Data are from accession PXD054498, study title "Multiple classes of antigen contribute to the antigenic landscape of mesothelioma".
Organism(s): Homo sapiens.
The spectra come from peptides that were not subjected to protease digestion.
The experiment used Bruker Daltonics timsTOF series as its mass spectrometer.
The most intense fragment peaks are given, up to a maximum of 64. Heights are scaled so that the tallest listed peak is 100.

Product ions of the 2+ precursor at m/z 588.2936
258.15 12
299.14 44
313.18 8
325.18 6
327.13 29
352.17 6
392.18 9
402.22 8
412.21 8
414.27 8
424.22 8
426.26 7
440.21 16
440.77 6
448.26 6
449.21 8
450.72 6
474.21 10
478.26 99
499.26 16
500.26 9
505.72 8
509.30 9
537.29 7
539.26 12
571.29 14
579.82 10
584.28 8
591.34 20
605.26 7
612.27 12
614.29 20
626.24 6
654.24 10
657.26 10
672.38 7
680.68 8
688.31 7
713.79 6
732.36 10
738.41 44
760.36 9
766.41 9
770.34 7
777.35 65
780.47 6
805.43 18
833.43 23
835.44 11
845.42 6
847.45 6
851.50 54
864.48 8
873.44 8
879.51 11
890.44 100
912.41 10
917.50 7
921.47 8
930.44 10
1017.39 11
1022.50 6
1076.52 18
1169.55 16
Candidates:
* VWIYDPVHF [secure, 99%]
Modified residues: none; Molecular formula: C60H78N12O13; Theoretical neutral mass: 1174.5811 Da; Mass error: -7.2 ppm; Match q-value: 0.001; Taxon: Homo sapiens; Neutral mass: 1174.573 Da
Peak annotations:
mz,ion
392.18,int. IYD
449.21,int. DPVH
499.26,y4
500.26,y4 isotope
614.29,y5
777.35,y6
873.44,b7
890.44,y7
1076.52,y8